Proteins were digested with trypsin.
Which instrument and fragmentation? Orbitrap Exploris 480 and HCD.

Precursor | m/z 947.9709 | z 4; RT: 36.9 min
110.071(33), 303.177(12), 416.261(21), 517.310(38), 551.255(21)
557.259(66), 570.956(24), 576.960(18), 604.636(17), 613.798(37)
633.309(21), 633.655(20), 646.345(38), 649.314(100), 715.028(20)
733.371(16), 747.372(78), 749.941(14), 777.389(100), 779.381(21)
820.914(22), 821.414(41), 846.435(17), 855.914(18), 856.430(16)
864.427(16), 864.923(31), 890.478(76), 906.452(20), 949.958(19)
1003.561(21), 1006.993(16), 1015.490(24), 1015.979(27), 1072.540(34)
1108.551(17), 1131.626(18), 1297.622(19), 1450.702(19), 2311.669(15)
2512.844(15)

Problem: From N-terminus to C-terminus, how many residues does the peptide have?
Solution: 34 residues.

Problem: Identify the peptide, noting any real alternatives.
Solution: HNEVAPAQHELAPVFSTSNLATDNNQLIMETLQR - near certain

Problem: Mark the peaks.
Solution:
110.071 → imm(H)
303.177 → y2
416.261 → y3
517.310 → y4
551.255 → b5
557.259 → b10++
613.798 → b11++
646.345 → y5
649.314 → b12++
715.028 → b20+++
747.372 → b14++
777.389 → y6
779.381 → y13-H2O++
820.914 → b15++
821.414 → b15++ M+1
855.914 → b16-NH3++
864.427 → b16++
864.923 → b16++ M+1
890.478 → y7
906.452 → b17-NH3++
949.958 → b18-NH3++
1003.561 → y8
1006.993 → b19-NH3++
1015.490 → b19++
1131.626 → y9
1297.622 → b12

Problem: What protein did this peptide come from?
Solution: Glutamine synthetase type III (CPZ25_011230, A0A4P9C8H7), residues 272 to 305.

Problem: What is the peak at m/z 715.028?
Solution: The peak at m/z 715.028 is the ion b20+++, which here means the first 20 residues (HNEVAPAQHELAPVFSTSNL), charge 3+.